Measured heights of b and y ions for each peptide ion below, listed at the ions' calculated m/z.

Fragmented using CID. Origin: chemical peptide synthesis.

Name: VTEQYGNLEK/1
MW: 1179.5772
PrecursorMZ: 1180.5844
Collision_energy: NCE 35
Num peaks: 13
389.239 8 y3
458.225 8 b4
503.282 23 y4
560.304 92 y5
621.288 16 b5
678.309 9 b6
723.367 100 y6
792.352 23 b7
851.426 47 y7
905.436 74 b8
980.468 53 y8
1034.479 37 b9
1081.516 22 y9

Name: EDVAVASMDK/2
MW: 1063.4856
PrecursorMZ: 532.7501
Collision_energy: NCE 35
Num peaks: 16
245.077 4 b2
262.140 2 y2
344.145 5 b3
393.180 5 y3
410.715 3 y8++
415.182 4 b4
468.229 15 y9++
480.212 30 y4
514.251 24 b5
551.249 100 y5
585.288 4 b6
650.318 22 y6
672.320 1 b7
721.355 21 y7
820.423 5 y8
918.387 2 b9

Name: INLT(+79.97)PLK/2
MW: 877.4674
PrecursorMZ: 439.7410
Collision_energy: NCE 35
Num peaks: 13
147.113 4 y1
228.134 40 b2
260.197 1 y2
326.177 4 y5++
341.218 11 b3
357.250 26 y3
383.199 3 y6++
522.232 3 b4
538.264 17 y4
619.285 4 b5
651.348 100 y5
732.369 3 b6
765.391 38 y6

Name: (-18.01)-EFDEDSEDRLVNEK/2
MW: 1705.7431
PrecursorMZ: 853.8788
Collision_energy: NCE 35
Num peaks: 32
259.108 3 b2
276.155 6 y2
374.135 15 b3
390.198 32 y3
437.243 8 y7++
489.267 9 y4
503.177 8 b4
545.280 86 y9++
553.207 2 b9++
602.351 41 y5
609.749 2 b10++
618.204 10 b5
659.283 2 b11++
667.315 70 y11++
705.236 12 b6
716.305 7 b12++
724.829 7 y12++
758.452 62 y6
780.826 13 b13++
798.363 3 y13++
834.279 5 b7
873.479 27 y7
949.306 1 b8
1002.521 8 y8
1089.553 17 y9
1105.407 21 b9
1204.580 9 y10
1218.491 32 b10
1317.559 100 b11
1333.623 1 y11
1431.602 34 b12
1560.645 34 b13

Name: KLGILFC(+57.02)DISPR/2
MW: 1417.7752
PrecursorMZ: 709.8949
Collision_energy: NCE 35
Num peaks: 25
242.186 4 b2
272.172 9 y2
299.208 2 b3
359.204 15 y3
412.292 13 b4
447.711 2 y7++
472.288 94 y4
504.253 2 y8++
525.376 16 b5
560.795 2 y9++
574.313 3 b10++
587.315 11 y5
645.847 7 y11++
672.444 14 b6
747.345 42 y6
832.475 5 b7
894.414 98 y7
947.502 82 b8
1007.498 100 y8
1060.586 12 b9
1120.582 9 y9
1147.618 11 b10
1177.603 69 y10
1244.671 1 b11
1290.688 28 y11

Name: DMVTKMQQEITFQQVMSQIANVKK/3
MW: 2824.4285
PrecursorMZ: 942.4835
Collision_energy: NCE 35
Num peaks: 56
275.208 2 y2
346.143 3 b3
374.276 3 y3
444.269 1 y8++
447.191 7 b4
481.725 2 b8++
488.319 12 y4
509.789 3 y9++
546.247 3 b9++
559.356 20 y5
575.286 4 b5
602.789 2 b10++
623.353 4 y11++
653.312 6 b11++
672.440 15 y6
687.382 4 y12++
706.326 13 b6
726.847 2 b12++
760.916 13 y13++
790.876 3 b13++
800.499 11 y7
811.440 19 y14++
834.385 12 b7
854.905 13 b14++
867.982 9 y15++
887.531 46 y8
904.440 52 b15++
932.503 4 y16++
962.443 10 b8
969.960 2 b16++
996.533 17 y17++
1013.476 3 b17++
1018.571 71 y9
1060.562 29 y18++
1077.505 2 b18++
1091.486 14 b9
1117.640 44 y10
1126.082 100 y19++
1134.047 3 b19++
1169.566 5 b20++
1190.130 35 y20++
1204.570 27 b10
1226.587 3 b21++
1240.654 53 y21++
1245.698 23 y11
1276.121 13 b22++
1290.188 11 y22++
1305.618 13 b11
1340.169 3 b23++
1355.708 2 y23++
1373.757 12 y12
1452.686 10 b12
1520.825 6 y13
1580.745 5 b13
1621.873 5 y14
1708.803 2 b14

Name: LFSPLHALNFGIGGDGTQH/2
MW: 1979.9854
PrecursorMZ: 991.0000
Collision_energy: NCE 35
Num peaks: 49
284.135 6 y2
348.192 3 b3
385.183 17 y3
421.194 2 y9++
442.204 51 y4
445.245 6 b4
494.728 27 y10++
497.279 2 b9++
551.749 23 y11++
557.231 16 y5
558.329 20 b5
570.814 71 b10++
599.324 30 b11++
608.291 2 y12++
614.253 37 y6
643.810 45 y13++
671.274 88 y7
684.377 11 b13++
695.388 91 b6
712.888 44 b14++
766.425 48 b7
768.881 5 y15++
770.401 4 b15++
784.358 16 y8
798.912 14 b16++
817.408 100 y16++
841.380 98 y9
849.436 5 b17++
860.924 93 y17++
879.509 41 b8
913.465 9 b18++
934.458 36 y18++
993.552 6 b9
1102.491 61 y11
1140.620 49 b10
1197.641 21 b11
1215.575 52 y12
1286.612 58 y13
1310.726 72 b12
1367.747 18 b13
1423.671 32 y14
1424.769 22 b14
1536.755 4 y15
1539.795 59 b15
1596.817 4 b16
1633.808 5 y16
1697.865 10 b17
1720.840 2 y17
1825.923 22 b18